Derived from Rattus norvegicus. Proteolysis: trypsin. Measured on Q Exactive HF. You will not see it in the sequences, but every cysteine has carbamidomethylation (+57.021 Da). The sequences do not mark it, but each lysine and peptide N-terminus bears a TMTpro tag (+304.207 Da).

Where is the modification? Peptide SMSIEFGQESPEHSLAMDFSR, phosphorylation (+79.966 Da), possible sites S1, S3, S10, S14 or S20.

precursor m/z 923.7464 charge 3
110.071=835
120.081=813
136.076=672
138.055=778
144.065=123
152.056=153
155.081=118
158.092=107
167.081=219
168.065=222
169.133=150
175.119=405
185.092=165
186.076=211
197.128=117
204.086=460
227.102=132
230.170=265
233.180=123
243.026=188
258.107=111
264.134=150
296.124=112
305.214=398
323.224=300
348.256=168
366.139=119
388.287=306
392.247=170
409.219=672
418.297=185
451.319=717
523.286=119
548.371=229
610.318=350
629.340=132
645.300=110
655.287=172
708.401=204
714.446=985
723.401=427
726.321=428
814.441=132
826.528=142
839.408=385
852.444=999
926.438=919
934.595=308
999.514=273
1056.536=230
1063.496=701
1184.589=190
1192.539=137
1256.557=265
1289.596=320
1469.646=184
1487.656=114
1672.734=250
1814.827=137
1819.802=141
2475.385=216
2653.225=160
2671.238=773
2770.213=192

The site is S10, that is, SMSIEFGQES(ph)PEHSLAMDFSR. The signal assigned to y8 at 926.438, y9 at 1063.496 and y11 at 1289.596 is compatible with S10 and not with S14. Fits S10, not S3: b3 at 610.318, b4 at 723.401 and b5 at 852.444. The ion evidence from b3 at 610.318, b4 at 723.401 and b5 at 852.444 matches a modified S10 and not a modification on S1.

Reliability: secure
Peak assignments:
- 852.444: b5
- 926.438: y8
- 110.071: Imm-H
- 120.081: Imm-F
- 1063.496: y9
- 409.219: y3
- 726.321: y6
- 723.401: b4
- 175.119: y1
- 305.214: cleaved tag
- 839.408: y7
- 610.318: b3
- 1289.596: y11
- 999.514: b6
- 1672.734: y15-H3PO4
- 1056.536: b7
- 1184.589: b8
- 655.287: y5
- 392.247: b1
- 1819.802: y16-H3PO4
- 1192.539: y10
- 227.102: int(PE)
- 523.286: b2
- 1487.656: y13-H3PO4
- 258.107: int(QE)
- 645.300: y11^2
- 158.092: y1-NH3